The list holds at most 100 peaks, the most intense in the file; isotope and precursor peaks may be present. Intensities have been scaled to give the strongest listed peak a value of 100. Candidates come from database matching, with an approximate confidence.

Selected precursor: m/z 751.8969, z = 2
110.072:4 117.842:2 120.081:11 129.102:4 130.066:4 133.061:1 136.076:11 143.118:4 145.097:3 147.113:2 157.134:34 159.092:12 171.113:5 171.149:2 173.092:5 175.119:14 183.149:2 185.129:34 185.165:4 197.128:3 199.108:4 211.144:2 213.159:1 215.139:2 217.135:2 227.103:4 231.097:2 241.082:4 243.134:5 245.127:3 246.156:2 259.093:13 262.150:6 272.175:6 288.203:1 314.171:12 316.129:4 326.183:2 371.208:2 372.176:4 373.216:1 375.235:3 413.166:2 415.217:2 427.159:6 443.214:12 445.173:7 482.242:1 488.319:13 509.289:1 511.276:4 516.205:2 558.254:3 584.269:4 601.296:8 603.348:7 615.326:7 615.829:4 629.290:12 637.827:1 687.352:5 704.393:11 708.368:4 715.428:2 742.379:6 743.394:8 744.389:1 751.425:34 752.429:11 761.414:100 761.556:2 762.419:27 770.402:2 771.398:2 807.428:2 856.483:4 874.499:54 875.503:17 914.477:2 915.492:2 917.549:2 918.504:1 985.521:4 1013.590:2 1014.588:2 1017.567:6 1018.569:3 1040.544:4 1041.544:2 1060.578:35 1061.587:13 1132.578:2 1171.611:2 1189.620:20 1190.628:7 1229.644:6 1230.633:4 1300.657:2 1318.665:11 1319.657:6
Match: ALEEWLGTDLLSR
Conf.: 99%
Lower-ranked matches: -
PTMs: none | Molecular formula: C67H107N17O22 | Error: +1.1 ppm | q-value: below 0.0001 | From protein: Transcriptional regulator, LysR family (Pden_0940, A1B0K7) | Protein positions: 38-50 | Taxon: Paracoccus denitrificans | Neutral mass: 1501.779 Da
Peak labels: 143.118 = LG-CO internal | 157.134 = a2 | 159.092 = imm W | 171.113 = LG internal | 175.119 = y1 | 185.129 = b2 | 215.139 = LE-CO internal | 231.097 = EE-CO internal | 241.082 = EE-H2O internal | 243.134 = LE internal | 245.127 = y2-NH3 | 259.093 = EE internal | 262.150 = y2 | 314.171 = b3 | 316.129 = EW internal | 372.176 = LEE internal | 375.235 = y3 | 415.217 = a4 | 427.159 = EEW-H2O internal | 443.214 = b4 | 445.173 = EEW internal | 488.319 = y4 | 558.254 = LEEW internal | 601.296 = a5 | 603.348 = y5 | 629.290 = b5 | 704.393 = y6 | 742.379 = b6 | 761.414 = y7 | 762.419 = y7 13C | 856.483 = y8-H2O | 874.499 = y8 | 875.503 = y8 13C | 1060.578 = y9 | 1061.587 = y9 13C | 1171.611 = y10-H2O | 1189.620 = y10 | 1190.628 = y10 13C | 1300.657 = y11-H2O | 1318.665 = y11 | 1319.657 = y11 13C

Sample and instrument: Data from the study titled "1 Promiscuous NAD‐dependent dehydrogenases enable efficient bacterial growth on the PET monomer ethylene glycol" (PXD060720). The sample under study is from Paracoccus denitrificans SD1. The sample: material: cells. Cleaved with trypsin. Acquisition details: instrument Orbitrap Exploris 480, fragmentation HCD.